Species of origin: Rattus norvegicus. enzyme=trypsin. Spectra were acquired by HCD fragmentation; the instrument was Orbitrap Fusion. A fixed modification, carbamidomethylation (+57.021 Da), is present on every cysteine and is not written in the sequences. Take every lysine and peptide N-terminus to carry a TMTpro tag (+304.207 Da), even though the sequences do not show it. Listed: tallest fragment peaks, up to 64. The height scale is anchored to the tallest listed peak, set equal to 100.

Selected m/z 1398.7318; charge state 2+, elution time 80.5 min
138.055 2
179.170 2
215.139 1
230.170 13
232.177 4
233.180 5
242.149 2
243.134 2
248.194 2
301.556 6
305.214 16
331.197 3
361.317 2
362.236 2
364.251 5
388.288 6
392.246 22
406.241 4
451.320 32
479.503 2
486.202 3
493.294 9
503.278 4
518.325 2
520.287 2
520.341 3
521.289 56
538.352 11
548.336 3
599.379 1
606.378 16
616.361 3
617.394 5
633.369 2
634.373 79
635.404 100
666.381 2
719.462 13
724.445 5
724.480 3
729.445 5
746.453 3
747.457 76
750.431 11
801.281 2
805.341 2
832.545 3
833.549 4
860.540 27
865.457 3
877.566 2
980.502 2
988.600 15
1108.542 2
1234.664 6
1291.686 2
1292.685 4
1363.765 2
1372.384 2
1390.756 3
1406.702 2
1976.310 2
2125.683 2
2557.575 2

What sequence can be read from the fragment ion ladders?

The precursor is at m/z 1398.7318, its charge is 2+, and its neutral mass is 2795.449 Da.

With water plus a proton (19.018) as the starting point, the y ladder from the C-terminus reads:
y1 451.320: +432.302 = K(+304.21)
y2 538.352: +87.032 = S
y3 635.404: +97.052 = P
y4 750.431: +115.027 = D
y5 865.457: +115.026 = D
y7 1108.542: +243.085 = a gap (could be D + Q, or E + N, or G + W, in either order)
y 1406.702: +298.160 = a gap (residues unknown)
The whole peptide (MH+) lies 1389.75 above the last y ion, matching a gap (residues unknown)

b series, N-terminal residue first, counted from a proton (1.007):
b1 392.246: +391.239 = S with the terminal +304.21
b2 521.289: +129.043 = E
b3 634.373: +113.084 = L/I
b4 747.457: +113.084 = L/I
b5 860.540: +113.083 = L/I
b6 988.600: +128.060 = Q
b8 1234.664: +246.064 = a gap (could be D + M, in either order)
b9 1291.686: +57.022 = G
b10 1390.756: +99.070 = V

Combined: SELLLQ(246.064 Da)GV(298.160 Da)(243.085 Da)DDPSK. These steps give only the mass of each gap. Leu and Ile weigh the same, so both are written L.

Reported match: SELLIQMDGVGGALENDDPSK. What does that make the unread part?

246.064 = MD (calculated 246.067)
298.160 = GGAL (calculated 298.164)
243.085 = EN (calculated 243.086)
The peptide's calculated mass is 2795.451 Da.

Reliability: 0.99
Fragment ions: int EL-28 = 215.139; int IQ = 242.149; int EL = 243.134; tag ion = 305.214; a1 = 364.251; b1 = 392.246; y1 = 451.320; a2 = 493.294; b2-18 = 503.278; y2-18 = 520.341; b2 = 521.289; y2 = 538.352; a3 = 606.378; b3-18 = 616.361; y3-18 = 617.394; b3 = 634.373; y3 = 635.404; a4 = 719.462; b4-18 = 729.445; b4 = 747.457; y4 = 750.431; a5 = 832.545; b5 = 860.540; y5 = 865.457; b6 = 988.600; y7 = 1108.542; b8 = 1234.664; b9 = 1291.686; b10 = 1390.756; y11 = 1406.702